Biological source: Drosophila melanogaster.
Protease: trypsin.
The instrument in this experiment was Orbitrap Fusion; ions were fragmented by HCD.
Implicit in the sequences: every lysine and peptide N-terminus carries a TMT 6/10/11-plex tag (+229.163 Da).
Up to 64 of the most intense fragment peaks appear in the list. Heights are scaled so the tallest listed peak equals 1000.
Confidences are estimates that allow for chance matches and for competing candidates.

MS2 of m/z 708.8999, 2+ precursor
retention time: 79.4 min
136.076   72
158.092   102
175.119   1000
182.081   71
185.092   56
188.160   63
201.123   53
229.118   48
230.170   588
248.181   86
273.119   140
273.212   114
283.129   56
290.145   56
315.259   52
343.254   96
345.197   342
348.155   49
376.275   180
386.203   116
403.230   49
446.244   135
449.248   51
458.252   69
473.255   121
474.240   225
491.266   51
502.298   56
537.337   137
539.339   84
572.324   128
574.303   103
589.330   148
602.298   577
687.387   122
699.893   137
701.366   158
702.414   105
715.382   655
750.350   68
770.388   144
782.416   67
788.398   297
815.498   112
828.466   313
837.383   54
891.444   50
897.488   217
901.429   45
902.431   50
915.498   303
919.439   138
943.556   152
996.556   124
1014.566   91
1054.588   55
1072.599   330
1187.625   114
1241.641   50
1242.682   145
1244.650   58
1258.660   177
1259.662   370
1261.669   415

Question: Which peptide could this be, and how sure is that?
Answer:
1) DEQLISVLDR (0.99)

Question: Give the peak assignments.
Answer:
  158.092 y1-NH3
  175.119 y1
  201.123 int(IS)
  229.118 int(LD)
  230.170 intact tag
  273.119 y2-NH3
  290.145 y2
  345.197 b1
  386.203 y3-NH3
  403.230 y3
  446.244 a2
  474.240 b2
  502.298 y4
  574.303 a3
  589.330 y5
  602.298 b3
  687.387 a4
  699.893 prec-H2O++
  702.414 y6
  715.382 b4
  815.498 y7
  828.466 b5
  897.488 b6-H2O
  915.498 b6
  943.556 y8
  996.556 b7-H2O
  1014.566 b7
  1054.588 y9-H2O
  1072.599 y9
  1242.682 b9

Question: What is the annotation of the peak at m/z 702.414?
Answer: The peak at m/z 702.414 is assigned to y6, which represents the last 6 residues (ISVLDR), charge 1+.

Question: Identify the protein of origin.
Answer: Serrate RNA effector molecule homolog (Ars2, Q9V9K7), residues 702 to 711; it is shared, with other genes numbering 1.